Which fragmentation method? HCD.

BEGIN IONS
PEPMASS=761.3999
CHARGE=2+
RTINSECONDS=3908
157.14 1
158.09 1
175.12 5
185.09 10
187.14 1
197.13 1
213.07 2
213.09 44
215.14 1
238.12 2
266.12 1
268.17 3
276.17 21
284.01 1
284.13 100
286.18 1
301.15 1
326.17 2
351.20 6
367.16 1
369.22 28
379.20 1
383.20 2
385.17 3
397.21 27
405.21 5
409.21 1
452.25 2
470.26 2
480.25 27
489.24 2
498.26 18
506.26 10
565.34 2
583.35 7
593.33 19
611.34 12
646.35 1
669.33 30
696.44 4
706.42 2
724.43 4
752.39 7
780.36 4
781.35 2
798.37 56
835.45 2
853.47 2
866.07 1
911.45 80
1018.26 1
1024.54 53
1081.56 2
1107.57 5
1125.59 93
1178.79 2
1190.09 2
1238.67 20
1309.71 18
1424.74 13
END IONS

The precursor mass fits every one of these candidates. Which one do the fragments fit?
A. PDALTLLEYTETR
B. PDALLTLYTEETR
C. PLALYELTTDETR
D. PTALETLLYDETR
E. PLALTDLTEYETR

A - PDALTLLEYTETR. The counts of b and y ions that match are 19 for A, 14 for B, 4 for C, 4 for D and 8 for E.

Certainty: 0.99
Annotated peaks: y1 = 175.12, y2 = 276.17, y3 = 405.21, y4 = 506.26, y5 = 669.33, y6 = 798.37, y7 = 911.45, y8 = 1024.54, y9 = 1125.59, y10 = 1238.67, y11 = 1309.71, y12 = 1424.74, b2 = 213.09, b3 = 284.13, b4 = 397.21, b5 = 498.26, b6 = 611.34, b7 = 724.43, b8 = 853.47, y1-NH3 = 158.09, y6-H2O = 780.36, y9-H2O = 1107.57, y11-H2O(2+) = 646.35, b3-H2O = 266.12, b4-H2O = 379.20, b5-H2O = 480.25, b6-H2O = 593.33, b7-H2O = 706.42, b8-H2O = 835.45, a2 = 185.09, a4 = 369.22, a5 = 470.26, a6 = 583.35, a7 = 696.44, parent-H2O(2+) = 752.39, int LT-CO = 187.14, int LT-H2O = 197.13, int LT = 215.14, int ALT-H2O = 268.17, int ALT = 286.18